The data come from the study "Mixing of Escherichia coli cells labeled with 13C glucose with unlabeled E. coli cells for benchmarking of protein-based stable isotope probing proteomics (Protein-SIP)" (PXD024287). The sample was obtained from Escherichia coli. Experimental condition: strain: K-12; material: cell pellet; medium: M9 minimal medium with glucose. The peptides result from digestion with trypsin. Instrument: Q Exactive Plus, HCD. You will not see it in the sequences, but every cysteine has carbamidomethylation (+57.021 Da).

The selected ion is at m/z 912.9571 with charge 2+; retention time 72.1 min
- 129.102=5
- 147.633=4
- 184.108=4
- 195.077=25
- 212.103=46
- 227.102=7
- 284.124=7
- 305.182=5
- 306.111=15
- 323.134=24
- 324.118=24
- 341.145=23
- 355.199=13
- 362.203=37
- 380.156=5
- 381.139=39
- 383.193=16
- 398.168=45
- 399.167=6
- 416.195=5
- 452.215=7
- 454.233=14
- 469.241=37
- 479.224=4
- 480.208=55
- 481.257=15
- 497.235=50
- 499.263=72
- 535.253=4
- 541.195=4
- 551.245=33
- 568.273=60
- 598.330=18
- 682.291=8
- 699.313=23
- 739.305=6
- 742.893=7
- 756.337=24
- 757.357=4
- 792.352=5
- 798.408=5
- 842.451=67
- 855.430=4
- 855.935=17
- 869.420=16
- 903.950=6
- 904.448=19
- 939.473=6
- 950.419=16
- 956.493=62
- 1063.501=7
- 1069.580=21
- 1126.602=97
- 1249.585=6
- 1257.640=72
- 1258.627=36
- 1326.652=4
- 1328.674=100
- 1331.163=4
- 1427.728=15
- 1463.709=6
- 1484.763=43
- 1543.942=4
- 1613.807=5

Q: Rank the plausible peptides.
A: NPEGVAMGINPFVHGSAK
Confidence in the match: 99%

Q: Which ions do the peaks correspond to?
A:
- 129.102: y1-18
- 184.108: a2
- 195.077: b2-17
- 212.103: b2
- 227.102: PE internal
- 284.124: PEG internal
- 305.182: y3
- 323.134: b3-18
- 324.118: b3-17
- 341.145: b3
- 362.203: y4
- 380.156: b4-18
- 381.139: b4-17
- 383.193: PEGV internal
- 398.168: b4
- 416.195: MGIN internal
- 454.233: PEGVA internal
- 469.241: a5
- 479.224: b5-18
- 480.208: b5-17
- 481.257: y5-18
- 497.235: b5
- 499.263: y5
- 551.245: b6-17
- 568.273: b6
- 598.330: y6
- 682.291: b7-17
- 699.313: b7
- 739.305: b8-17
- 742.893: y15^2+
- 756.337: b8
- 798.408: y16-18^2+
- 842.451: y8
- 855.935: y17^2+
- 869.420: b9
- 903.950: prec-18^2+
- 904.448: prec-17^2+
- 939.473: y9-17
- 956.493: y9
- 1069.580: y10
- 1126.602: y11
- 1257.640: y12
- 1326.652: b13
- 1328.674: y13
- 1463.709: b14
- 1484.763: y15
- 1613.807: y16

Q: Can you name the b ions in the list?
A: b2, b3, b4, b5, b6, b7, b8, b9, b13 and b14.

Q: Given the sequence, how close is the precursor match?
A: Calculation gives m/z 912.9567, hence an error of +0.4 ppm.

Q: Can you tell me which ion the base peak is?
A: Assignment for m/z 1328.674: y13, i.e. the last 13 residues (AMGINPFVHGSAK), charge 1+.